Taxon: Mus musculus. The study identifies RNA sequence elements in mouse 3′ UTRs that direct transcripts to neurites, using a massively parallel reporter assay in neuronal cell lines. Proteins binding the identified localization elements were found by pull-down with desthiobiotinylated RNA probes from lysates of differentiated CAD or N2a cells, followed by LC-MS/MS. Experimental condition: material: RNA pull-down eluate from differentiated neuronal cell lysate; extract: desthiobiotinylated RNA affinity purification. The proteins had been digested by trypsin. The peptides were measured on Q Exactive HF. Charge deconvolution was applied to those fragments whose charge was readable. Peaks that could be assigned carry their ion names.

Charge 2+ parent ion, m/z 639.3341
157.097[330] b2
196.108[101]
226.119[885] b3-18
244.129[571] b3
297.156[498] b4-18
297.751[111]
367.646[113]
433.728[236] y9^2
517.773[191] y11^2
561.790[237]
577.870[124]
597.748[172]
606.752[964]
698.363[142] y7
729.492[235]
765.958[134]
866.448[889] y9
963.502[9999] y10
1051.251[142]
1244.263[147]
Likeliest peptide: GVSAPPAHQASGAK
Reliability: high
Mods: none; Mass error: +1.0 ppm; Matched intensity: 85%; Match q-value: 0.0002; Protein: Sorting nexin (Snx18, Q8C788); Species: Mus musculus; Residues the ladder does not order: G1-V2, P6-A7, H8-K14